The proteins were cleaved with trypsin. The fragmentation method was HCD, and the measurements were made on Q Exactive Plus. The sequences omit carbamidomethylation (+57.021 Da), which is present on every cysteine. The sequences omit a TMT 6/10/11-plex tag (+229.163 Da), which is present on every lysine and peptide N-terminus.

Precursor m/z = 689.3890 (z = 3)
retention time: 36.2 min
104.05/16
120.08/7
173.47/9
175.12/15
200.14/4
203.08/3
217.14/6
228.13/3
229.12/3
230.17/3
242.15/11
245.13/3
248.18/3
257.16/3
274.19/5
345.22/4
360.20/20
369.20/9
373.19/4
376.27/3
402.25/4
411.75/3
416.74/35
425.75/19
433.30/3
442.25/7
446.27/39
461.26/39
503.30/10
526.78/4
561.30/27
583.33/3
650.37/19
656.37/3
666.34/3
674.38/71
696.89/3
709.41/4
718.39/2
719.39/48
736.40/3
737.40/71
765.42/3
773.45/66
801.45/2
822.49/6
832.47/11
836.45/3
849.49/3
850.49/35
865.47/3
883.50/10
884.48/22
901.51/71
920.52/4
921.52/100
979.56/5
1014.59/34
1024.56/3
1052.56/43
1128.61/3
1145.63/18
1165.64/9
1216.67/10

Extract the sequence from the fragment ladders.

The 3+ precursor at m/z 689.3890 corresponds to a neutral mass of 2065.145 Da.

y series, read from the C-terminus, starting from water plus a proton (19.018):
y1 175.12: +156.10 = R
y2 274.19: +99.07 = V
y3 345.22: +71.03 = A
y4 446.27: +101.05 = T
y5 561.30: +115.03 = D
y6 674.38: +113.08 = L/I
y7 773.45: +99.07 = V
y8 901.51: +128.06 = Q
y9 1014.59: +113.08 = L/I
y10 1145.63: +131.04 = M
y11 1216.67: +71.04 = A
The last y ion falls 849.48 short of MH+, which corresponds to a gap, left open

b ions, from the N-terminus, starting at a proton (1.007):
b2 402.25: +401.24 = possibly A + T, after taking off the terminal +229.16
b3 503.30: +101.05 = T
b4 650.37: +147.07 = F
b5 737.40: +87.03 = S
b6 850.49: +113.09 = L/I
b7 921.52: +71.03 = A
b8 1052.56: +131.04 = M
b9 1165.64: +113.08 = L/I

What the steps support is <401.24>TFSLAMLQVLDTAVR; they leave the rest open. L stands for leucine or isoleucine, which have the same mass.

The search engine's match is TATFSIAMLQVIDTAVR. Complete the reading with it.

(tmt)-TA weighs 401.248, for the gap of 401.24.
The whole peptide comes to 2065.144 Da, against 2065.145 measured.

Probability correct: 99%
Fragment assignments: 175.12 y1 | 274.19 y2 | 345.22 y3 | 446.27 y4 | 561.30 y5 | 674.38 y6 | 773.45 y7 | 901.51 y8 | 1014.59 y9 | 1145.63 y10 | 1216.67 y11 | 402.25 b2 | 503.30 b3 | 650.37 b4 | 737.40 b5 | 850.49 b6 | 921.52 b7 | 1052.56 b8 | 1165.64 b9 | 257.16 y2-NH3 | 656.37 y6-H2O | 883.50 y8-H2O | 884.48 y8-NH3 | 442.25 y8-H2O^2 | 1128.61 y10-NH3 | 719.39 b5-H2O | 832.47 b6-H2O | 709.41 a5 | 822.49 a6 | 1024.56 a8 | 200.14 int(QV-CO) | 203.08 int(AM) | 217.14 int(ML-CO) | 228.13 int(QV) | 229.12 int(ID) | 242.15 int(LQ) | 245.13 int(ML) | 373.19 int(MLQ) | 104.05 Imm-M | 120.08 Imm-F | 230.17 tag ion